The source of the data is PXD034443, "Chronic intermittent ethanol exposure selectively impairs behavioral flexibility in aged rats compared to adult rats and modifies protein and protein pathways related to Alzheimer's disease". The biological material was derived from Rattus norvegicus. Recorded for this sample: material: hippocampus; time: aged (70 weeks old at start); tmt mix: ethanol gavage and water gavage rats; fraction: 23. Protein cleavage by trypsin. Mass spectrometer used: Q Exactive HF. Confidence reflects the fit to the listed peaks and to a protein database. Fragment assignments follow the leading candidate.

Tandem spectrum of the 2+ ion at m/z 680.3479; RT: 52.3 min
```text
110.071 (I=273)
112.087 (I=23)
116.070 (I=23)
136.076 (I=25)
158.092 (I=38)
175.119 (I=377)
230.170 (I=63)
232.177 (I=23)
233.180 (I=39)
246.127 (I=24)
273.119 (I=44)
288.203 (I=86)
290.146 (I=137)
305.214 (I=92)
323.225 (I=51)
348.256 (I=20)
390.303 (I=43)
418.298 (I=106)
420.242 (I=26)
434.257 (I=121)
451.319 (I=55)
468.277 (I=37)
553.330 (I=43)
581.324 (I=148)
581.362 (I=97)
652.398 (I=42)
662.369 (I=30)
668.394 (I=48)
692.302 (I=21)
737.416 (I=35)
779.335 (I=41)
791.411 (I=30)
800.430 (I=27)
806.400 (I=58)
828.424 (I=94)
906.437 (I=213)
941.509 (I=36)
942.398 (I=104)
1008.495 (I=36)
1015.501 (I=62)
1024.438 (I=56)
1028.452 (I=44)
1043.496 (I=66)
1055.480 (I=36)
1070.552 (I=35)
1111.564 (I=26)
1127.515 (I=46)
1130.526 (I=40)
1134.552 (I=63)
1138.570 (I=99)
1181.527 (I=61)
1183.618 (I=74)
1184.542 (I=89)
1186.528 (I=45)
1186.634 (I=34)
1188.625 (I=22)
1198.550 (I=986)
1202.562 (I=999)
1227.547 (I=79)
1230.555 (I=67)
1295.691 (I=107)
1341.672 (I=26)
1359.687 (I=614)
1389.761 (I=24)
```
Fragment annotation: 175.119 = y1 +R, 290.146 = y2 +D, 692.302 = y5 +C(+57.02)LE, 779.335 = y6 +S, 942.398 = y7 +Y, 418.298 = b1 +(+304.21)-L, 581.362 = b2 +Y, 668.394 = b3 +S, 828.424 = b4 +C(+57.02), 941.509 = b5 +L, 1070.552 = b6 +E, 158.092 = y1-17, 273.119 = y2-17, 390.303 = a1, 800.430 = a4, 1359.687 = precursor, 112.087 = imm R-17, 136.076 = imm Y, 305.214 = cleaved tag
Rank 1: (+304.21)-LYSC(+57.02)LEDR
Match probability: 0.99
Other contenders: none in contention
Formula: C52[13C]7H95N13[15N]2O19S
Calculated mass: 1358.6825 Da
Mass error: -0.9 ppm
Intensity explained: 30%
Cleavages seen: 7 of 7
From protein: Cytoskeleton-associated protein 5 (Ckap5, A0A8I6ALB1)
Residues: 1023-1030
Organism: Rattus norvegicus
Precursor neutral mass: 1358.681 Da
Peptide ends: one end was not made by the enzyme
Residues whose order the peaks leave open: none